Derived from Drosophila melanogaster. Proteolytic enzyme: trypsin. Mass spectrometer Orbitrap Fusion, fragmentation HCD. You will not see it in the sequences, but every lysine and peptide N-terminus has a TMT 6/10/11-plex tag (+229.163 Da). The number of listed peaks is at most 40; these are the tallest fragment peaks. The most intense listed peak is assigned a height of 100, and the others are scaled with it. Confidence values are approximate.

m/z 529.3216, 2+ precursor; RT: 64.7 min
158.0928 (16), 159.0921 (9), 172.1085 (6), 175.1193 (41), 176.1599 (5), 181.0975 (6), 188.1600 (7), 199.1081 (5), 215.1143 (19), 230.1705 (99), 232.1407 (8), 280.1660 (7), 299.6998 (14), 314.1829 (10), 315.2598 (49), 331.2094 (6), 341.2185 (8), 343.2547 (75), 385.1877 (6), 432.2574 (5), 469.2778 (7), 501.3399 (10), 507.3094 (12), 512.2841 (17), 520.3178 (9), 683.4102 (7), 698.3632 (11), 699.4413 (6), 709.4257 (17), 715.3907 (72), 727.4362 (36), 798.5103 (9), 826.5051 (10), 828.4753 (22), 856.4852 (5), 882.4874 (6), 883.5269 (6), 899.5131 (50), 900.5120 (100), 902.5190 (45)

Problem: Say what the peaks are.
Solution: y1 at 175.1193 | y2 at 232.1407 | y3 at 331.2094 | y4 at 432.2574 | y6 at 715.3907 | b1 at 343.2547 | b4 at 727.4362 | b5 at 826.5051 | b6 at 883.5269 | y1-17 at 158.0928 | y2-17 at 215.1143 | y3-17 at 314.1829 | y5-17 at 512.2841 | y6-17 at 698.3632 | b4-18 at 709.4257 | a1 at 315.2598 | a2 at 501.3399 | a4 at 699.4413 | a5 at 798.5103 | precursor-18^2 at 520.3178 | int(PT-18) at 181.0975 | int(PT) at 199.1081 | int(WPT) at 385.1877 | W immonium at 159.0921 | cleaved tag at 230.1705

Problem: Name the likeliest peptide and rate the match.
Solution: IWPTVGR, probability 0.98

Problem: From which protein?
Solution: Glycine cleavage system P protein (Gldc, Q9VH09), residues 958 to 964.

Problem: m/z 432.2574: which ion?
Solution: Peak m/z 432.2574 -> y4: the last 4 residues (TVGR), charge 1+.